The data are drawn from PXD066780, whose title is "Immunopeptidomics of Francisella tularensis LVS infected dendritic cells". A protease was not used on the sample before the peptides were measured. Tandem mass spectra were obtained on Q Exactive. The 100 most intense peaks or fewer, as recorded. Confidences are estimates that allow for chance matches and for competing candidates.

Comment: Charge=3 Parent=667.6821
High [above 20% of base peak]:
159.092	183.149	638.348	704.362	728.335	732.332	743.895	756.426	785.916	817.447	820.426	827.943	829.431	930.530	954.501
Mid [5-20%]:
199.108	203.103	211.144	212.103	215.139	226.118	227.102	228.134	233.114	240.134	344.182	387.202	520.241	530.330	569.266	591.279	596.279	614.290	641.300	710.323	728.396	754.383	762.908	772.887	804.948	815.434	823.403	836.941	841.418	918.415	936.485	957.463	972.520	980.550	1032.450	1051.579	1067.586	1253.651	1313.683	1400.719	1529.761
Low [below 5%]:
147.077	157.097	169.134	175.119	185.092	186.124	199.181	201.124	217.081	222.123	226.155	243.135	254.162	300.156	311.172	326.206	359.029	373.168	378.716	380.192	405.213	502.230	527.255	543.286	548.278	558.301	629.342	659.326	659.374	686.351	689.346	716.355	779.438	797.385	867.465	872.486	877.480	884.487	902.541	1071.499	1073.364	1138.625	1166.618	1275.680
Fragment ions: 240.134 b2-H2O+, 300.156 int(DAL), 344.182 y3+, 387.202 b3-H2O+, 405.213 b3+, 502.230 b4-H2O+, 520.241 b4+, 527.255 y10-H2O++, 591.279 b5+, 614.290 int(PRASDS), 686.351 b6-H2O+, 704.362 b6+, 728.396 b13++, 785.916 b14++, 817.447 b7+, 820.426 b15-H2O++, 829.431 b15++, 902.541 a8+, 930.530 b8+, 957.463 y9+, 1071.499 y10+
Best candidate: KEFDALLINPRASDSPID (confident)
Formula: C88H141N23O30 | Calculated mass: 2000.0215 Da | Precursor mass error: +1.5 ppm | Backbone bonds with an ion: 10 of 17